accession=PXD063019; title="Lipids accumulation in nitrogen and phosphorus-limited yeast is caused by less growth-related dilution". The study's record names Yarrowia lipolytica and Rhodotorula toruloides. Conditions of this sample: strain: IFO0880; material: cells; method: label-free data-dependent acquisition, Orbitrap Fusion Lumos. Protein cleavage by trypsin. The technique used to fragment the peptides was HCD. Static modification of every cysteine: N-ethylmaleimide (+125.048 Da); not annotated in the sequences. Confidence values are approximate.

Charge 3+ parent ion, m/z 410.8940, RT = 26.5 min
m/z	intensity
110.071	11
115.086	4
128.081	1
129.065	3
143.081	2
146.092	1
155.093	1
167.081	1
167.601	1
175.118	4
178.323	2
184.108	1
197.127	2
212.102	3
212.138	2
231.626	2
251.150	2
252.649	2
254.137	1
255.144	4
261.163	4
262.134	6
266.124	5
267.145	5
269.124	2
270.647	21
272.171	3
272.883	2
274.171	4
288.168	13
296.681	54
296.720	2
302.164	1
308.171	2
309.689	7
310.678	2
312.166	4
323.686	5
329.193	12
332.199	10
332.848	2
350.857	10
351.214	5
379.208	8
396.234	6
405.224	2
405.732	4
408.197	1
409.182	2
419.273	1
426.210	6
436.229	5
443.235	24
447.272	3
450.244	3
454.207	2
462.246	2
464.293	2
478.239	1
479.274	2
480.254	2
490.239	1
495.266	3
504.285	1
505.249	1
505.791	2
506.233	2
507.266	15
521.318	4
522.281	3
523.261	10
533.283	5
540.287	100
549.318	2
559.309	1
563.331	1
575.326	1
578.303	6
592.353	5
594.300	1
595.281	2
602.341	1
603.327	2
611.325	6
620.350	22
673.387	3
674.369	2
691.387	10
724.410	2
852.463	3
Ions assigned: {"y1 +R": 175.118, "y2 +P": 272.171, "y3 +G": 329.193, "y4 +N": 443.235, "y5 +P": 540.287, "y5^2": 270.647, "y6 +A": 611.325, "y7 +I": 724.410, "y8 +Q": 852.463, "y9^2 +H": 495.266, "b2 +AG": 129.065, "b4 +IH": 379.208, "b5 +Q": 507.266, "b5^2": 254.137, "b6 +I": 620.350, "b6^2": 310.678, "b7 +A": 691.387, "b10^2 +PNG": 480.254, "y2-NH3": 255.144, "y3-NH3": 312.166, "y4-NH3": 426.210, "y5-NH3": 523.261, "y5-NH3^2": 262.134, "y6-NH3": 594.300, "b5-NH3": 490.239, "b6-H2O": 602.341, "b6-NH3": 603.327, "b6-NH3^2": 302.164, "a4": 351.214, "a5": 479.274, "a6": 592.353, "internal PN-CO": 184.108, "internal PN": 212.102, "internal IH": 251.150, "internal HQ": 266.124, "internal PNG": 269.124, "internal GIH": 308.171, "internal GIHQ": 436.229, "internal HQIA": 450.244, "immonium H": 110.071}
Match: AGIHQIAPNGPR
Match probability: 0.99
Modified residues: none | Precursor error: -2.2 ppm | Bonds covered: 10 of 11 | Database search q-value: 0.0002 | Species: Rhodotorula toruloides | Observed mass: 1229.660 Da | Order not fixed by the main ion series: A1-G2